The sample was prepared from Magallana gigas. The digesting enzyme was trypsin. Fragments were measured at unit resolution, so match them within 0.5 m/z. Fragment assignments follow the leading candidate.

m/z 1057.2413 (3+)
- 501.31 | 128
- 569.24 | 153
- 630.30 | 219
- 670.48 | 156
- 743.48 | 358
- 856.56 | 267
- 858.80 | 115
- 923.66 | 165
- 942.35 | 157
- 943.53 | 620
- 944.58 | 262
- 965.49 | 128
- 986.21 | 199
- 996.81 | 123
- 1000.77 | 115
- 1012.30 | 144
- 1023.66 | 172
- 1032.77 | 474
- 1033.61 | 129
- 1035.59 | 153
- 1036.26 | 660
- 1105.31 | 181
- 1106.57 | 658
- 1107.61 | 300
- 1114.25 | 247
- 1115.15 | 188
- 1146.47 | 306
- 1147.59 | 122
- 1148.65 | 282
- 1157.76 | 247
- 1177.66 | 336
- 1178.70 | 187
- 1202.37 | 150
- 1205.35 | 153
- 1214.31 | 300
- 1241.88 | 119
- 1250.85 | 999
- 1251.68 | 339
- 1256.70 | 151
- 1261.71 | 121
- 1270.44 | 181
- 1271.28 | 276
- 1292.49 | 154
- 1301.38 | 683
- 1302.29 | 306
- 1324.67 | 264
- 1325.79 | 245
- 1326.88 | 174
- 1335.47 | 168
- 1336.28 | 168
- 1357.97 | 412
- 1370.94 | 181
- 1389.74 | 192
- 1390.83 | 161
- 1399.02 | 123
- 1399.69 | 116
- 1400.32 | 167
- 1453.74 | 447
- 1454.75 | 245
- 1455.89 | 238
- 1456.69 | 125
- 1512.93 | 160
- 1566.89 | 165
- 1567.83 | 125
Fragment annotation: 501.31 y5, 630.30 y6, 743.48 y7, 856.56 y8, 943.53 y9, 1106.57 y10, 1177.66 y11, 1324.67 y12, 1453.74 y13, 1566.89 y14, 1202.37 y21++, 1250.85 y22++, 1301.38 y23++, 1357.97 y24++, 569.24 b5, 670.48 b6, 1146.47 b10, 1389.74 b12, 858.80 b15++, 923.66 b16++, 1032.77 b18++, 1114.25 b19++, 1157.76 b20++, 1214.31 b21++, 1335.47 b23++, 1370.94 b24++, 1399.69 b25++, 1256.70 b11-H2O, 1023.66 b18-H2O++, 1148.65 b20-H2O++, 1261.71 b22-H2O++, 944.58 y9 iso1, 1107.61 y10 iso1, 1147.59 b10 iso1, 1178.70 y11 iso1, 1325.79 y12 iso1, 1390.83 b12 iso1, 1454.75 y13 iso1, 1567.83 y14 iso1
Putative peptide: DVLQITPHEIKDTLIEM[Oxidation]AYSLIEAGLIK
Posterior probability: 99%
Mods: oxidation on M17; Chemical formula: C143H237N33O45S; Calculated mass: 3168.6992 Da; Intensity explained: 69%; Bond coverage: 18 of 27; Neutral mass: 3168.702 Da